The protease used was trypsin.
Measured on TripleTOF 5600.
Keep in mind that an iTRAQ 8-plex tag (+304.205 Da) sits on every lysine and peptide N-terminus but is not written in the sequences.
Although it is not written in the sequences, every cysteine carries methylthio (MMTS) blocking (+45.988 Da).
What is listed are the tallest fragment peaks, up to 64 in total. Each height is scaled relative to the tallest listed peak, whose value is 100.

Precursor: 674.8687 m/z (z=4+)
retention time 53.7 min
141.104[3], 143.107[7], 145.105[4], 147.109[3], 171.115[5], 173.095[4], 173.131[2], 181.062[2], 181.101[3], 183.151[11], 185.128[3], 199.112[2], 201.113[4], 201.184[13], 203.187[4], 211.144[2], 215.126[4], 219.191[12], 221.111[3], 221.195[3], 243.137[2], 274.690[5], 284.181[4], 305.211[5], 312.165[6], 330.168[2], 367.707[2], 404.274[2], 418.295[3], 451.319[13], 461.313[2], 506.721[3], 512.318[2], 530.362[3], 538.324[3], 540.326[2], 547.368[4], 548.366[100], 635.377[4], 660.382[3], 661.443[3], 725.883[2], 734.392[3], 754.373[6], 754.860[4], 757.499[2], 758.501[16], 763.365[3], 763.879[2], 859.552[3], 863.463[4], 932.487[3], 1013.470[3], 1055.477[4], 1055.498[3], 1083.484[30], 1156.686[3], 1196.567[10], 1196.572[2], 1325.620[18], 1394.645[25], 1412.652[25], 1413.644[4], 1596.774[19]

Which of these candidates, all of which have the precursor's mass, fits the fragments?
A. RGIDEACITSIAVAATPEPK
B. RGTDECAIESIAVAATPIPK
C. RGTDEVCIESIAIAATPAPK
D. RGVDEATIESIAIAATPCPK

Candidate B. Compare the matched b and y ions: 4 for A, 16 for B, 6 for C and 4 for D.

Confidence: 99%
Peak labels:
| m/z | ion |
|---|---|
| 548.366 | y2 |
| 1083.484 | b7 |
| 1394.645 | b10-H2O |
| 1412.652 | b10 |
| 1596.774 | b12 |
| 1325.620 | b9 |
| 758.501 | y4 |
| 451.319 | y1 |
| 183.151 | int PI-CO |
| 754.373 | b11-H2O^2+ |
| 274.690 | y2^2+ |
| 305.211 | cleaved tag |
| 754.860 | b11-NH3^2+ |
| 1413.644 | b10 iso1 |
| 863.463 | b5 |
| 859.552 | y5 |
| 506.721 | b6^2+ |
| 530.362 | y2-H2O |
| 185.128 | int AI |
| 763.365 | b11^2+ |
| 661.443 | y3 |
| 330.168 | int IES |
| 211.144 | int PI |
| 367.707 | b4^2+ |
| 461.313 | b1 |
| 1196.572 | b8 |